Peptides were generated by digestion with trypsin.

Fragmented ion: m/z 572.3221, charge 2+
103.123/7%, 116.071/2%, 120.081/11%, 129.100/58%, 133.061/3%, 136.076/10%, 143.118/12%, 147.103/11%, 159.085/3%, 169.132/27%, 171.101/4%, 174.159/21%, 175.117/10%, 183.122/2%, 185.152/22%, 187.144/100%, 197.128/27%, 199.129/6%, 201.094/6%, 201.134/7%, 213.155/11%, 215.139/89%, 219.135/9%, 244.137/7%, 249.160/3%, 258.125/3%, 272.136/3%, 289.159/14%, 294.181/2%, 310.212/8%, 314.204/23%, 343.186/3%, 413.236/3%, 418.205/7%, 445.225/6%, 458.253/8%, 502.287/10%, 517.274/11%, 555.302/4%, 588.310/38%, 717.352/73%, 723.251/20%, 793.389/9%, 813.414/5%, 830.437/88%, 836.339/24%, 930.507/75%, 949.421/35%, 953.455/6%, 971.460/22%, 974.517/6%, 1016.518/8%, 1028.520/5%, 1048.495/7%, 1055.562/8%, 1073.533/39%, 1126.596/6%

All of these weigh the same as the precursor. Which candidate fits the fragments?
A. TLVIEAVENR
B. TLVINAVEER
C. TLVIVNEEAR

Answer: A

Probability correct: 0.99
Labelled peaks:
| m/z | ion |
|---|---|
| 175.117 | y1 |
| 289.159 | y2 |
| 418.205 | y3 |
| 517.274 | y4 |
| 588.310 | y5 |
| 717.352 | y6 |
| 830.437 | y7 |
| 215.139 | b2 |
| 314.204 | b3 |
| 272.136 | y2-NH3 |
| 813.414 | y7-NH3 |
| 197.128 | b2-H2O |
| 187.144 | a2 |